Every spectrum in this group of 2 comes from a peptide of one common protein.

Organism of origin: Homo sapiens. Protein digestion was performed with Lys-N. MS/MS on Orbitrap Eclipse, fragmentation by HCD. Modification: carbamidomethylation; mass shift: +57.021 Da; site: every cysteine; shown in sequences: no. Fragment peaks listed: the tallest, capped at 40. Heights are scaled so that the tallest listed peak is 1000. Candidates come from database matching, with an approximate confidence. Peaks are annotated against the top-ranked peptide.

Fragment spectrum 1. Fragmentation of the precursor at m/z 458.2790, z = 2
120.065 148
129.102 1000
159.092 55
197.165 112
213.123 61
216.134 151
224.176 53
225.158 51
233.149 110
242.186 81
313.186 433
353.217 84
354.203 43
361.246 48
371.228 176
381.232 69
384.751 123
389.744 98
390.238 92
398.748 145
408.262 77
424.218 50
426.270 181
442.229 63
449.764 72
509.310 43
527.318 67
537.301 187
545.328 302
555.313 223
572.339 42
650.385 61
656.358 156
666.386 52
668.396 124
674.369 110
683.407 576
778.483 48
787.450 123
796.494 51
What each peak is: 120.065 (y1 +T); 233.149 (y2 +I); 361.246 (y3 +K); 545.328 (y5 +PS); 674.369 (y6 +E); 787.450 (y7 +L); 242.186 (b2 +KL); 371.228 (b3 +E); 555.313 (b5 +PS); 683.407 (b6 +K); 796.494 (b7 +I); 398.748 (b7²⁺); 527.318 (y5-H2O); 656.358 (y6-H2O); 224.176 (b2-H2O); 225.158 (b2-NH3); 353.217 (b3-H2O); 354.203 (b3-NH3); 537.301 (b5-H2O); 666.386 (b6-NH3); 778.483 (b7-H2O); 389.744 (b7-H2O²⁺); 390.238 (b7-NH3²⁺); 449.764 (parent-NH3²⁺); 216.134 (int(SK)); 313.186 (int(PSK)); 426.270 (int(PSKI)); 442.229 (int(EPSK))
Candidate: KLEPSKIT - near certain

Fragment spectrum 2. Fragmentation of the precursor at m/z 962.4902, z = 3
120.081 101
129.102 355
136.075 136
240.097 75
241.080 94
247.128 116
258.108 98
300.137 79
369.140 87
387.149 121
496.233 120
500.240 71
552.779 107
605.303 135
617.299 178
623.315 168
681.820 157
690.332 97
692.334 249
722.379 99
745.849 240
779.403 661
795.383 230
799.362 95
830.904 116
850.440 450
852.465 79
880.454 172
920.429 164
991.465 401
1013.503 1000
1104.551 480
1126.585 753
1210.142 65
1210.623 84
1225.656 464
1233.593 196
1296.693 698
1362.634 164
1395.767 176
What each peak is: 247.128 (y2 +LD); 623.315 (y5 +RGY); 722.379 (y6 +V); 779.403 (y7 +G); 850.440 (y8 +A); 1013.503 (y9 +Y); 1126.585 (y10 +I); 1225.656 (y11 +V); 1296.693 (y12 +A); 1395.767 (y13 +V); 605.303 (b5); 692.334 (b6 +S); 920.429 (b8 +PM); 991.465 (b9 +A); 496.233 (b9²⁺); 1104.551 (b10 +I); 552.779 (b10²⁺); 1233.593 (b11 +E); 617.299 (b11²⁺); 1362.634 (b12 +E); 681.820 (b12²⁺); 745.849 (b13²⁺ +Q); 795.383 (b14²⁺ +V); 830.904 (b15²⁺ +A); 120.081 (b2-H2O²⁺); 240.097 (int(EQ-H2O)); 258.108 (int(EQ)); 300.137 (int(PMA)); 369.140 (int(EEQ-H2O)); 387.149 (int(EEQ)); 136.075 (imm Y)
Candidate: KQGQYSPMAIEEQVAVIYAGVRGYLD - near certain

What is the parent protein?
ATP synthase F(1) complex subunit alpha, mitochondrial (ATP5F1A, P25705).

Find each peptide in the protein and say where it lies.
KQGQYSPMAIEEQVAVIYAGVRGYLD (472-497), KLEPSKIT (498-505).

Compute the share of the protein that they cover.
Sequence coverage: 34/553 residues, 6%.